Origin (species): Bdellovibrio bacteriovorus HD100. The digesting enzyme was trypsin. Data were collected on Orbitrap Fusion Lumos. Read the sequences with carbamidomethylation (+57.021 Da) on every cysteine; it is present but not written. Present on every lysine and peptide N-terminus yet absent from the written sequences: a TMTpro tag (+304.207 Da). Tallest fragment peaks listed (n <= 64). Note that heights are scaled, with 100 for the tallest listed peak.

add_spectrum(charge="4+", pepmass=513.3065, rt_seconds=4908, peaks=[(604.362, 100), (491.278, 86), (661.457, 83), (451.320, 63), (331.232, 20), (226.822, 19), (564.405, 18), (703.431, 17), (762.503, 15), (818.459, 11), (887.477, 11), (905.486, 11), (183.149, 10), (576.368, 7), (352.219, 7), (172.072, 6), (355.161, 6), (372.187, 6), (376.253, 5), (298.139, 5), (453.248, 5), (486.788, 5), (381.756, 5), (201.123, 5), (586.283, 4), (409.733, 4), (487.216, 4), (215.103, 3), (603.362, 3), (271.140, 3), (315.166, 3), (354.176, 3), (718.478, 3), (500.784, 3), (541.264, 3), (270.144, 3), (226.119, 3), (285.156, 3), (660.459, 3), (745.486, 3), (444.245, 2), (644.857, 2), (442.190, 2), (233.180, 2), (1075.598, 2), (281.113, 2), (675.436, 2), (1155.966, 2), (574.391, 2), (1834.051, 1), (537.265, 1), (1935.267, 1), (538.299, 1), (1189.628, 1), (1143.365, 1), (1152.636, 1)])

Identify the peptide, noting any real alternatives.
ADLVDSLGNVTPIK
Chance of being right: 0.99

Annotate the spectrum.
451.320 [y1], 564.405 [y2], 661.457 [y3], 331.232 [y3^2+], 762.503 [y4], 381.756 [y4^2+], 376.253 [b1], 491.278 [b2], 604.362 [b3], 703.431 [b4], 818.459 [b5], 905.486 [b6], 1075.598 [b8], 1189.628 [b9], 887.477 [b6-H2O], 576.368 [a3], 675.436 [a4], 172.072 [internal-GN], 201.123 [internal-SL], 215.103 [internal-VD], 271.140 [internal-GNV], 285.156 [internal-LGN], 315.166 [internal-NVT], 372.187 [internal-SLGN]

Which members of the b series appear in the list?
b1, b2, b3, b4, b5, b6, b8 and b9.

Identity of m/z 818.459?
The annotation at m/z 818.459 is b5, which stands for the first 5 residues (ADLVD), charge 1+.

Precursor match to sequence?
Error in ppm: +0.1 (calculated m/z 513.3065).